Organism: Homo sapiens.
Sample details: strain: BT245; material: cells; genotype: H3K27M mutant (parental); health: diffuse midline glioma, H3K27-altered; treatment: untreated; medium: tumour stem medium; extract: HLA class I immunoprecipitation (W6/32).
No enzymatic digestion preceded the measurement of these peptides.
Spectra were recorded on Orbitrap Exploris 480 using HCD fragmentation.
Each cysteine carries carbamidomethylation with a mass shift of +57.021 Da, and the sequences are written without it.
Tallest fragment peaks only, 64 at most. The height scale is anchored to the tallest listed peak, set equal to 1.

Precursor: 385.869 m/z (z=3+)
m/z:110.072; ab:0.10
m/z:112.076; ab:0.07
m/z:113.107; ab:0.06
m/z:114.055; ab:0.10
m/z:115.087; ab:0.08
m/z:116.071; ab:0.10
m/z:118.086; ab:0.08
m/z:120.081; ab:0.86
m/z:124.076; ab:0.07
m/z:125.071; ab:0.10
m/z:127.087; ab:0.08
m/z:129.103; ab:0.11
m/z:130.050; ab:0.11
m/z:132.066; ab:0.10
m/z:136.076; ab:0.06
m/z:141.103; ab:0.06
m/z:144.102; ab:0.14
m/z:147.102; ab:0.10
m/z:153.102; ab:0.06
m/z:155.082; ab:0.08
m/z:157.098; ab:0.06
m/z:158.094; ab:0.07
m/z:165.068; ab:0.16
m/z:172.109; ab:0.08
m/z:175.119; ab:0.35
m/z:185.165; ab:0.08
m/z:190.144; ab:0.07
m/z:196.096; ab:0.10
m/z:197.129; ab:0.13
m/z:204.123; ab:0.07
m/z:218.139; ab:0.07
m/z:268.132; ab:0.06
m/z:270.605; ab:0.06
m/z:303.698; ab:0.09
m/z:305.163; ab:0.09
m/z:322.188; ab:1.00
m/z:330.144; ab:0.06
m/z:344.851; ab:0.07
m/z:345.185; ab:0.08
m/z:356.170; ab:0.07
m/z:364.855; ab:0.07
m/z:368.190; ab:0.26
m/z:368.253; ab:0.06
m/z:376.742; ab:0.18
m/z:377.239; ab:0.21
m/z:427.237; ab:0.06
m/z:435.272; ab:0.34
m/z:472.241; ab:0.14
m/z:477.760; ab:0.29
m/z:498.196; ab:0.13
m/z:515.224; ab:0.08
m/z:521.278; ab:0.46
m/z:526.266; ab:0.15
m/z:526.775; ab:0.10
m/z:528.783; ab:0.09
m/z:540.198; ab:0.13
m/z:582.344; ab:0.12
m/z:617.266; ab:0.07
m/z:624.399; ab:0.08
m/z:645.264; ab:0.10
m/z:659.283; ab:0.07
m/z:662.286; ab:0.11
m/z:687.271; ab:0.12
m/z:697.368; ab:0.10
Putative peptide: NSTRDFLFR (99%)
PTMs: none; Molecular formula: C51H78N16O15; Monoisotopic mass: 1154.5833 Da; Matched intensity: 43%; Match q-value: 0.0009; Residues the ladder does not order: none
Marked peaks: y2+ = 322.19; immonium F = 120.08; y8++ = 521.28; y1+ = 175.12; y3+ = 435.27; y7++ = 477.76; y4+ = 582.34; y5+ = 697.37; y2-NH3+ = 305.16; y3++ = 218.14; y1-NH3+ = 158.09; y6++ = 427.24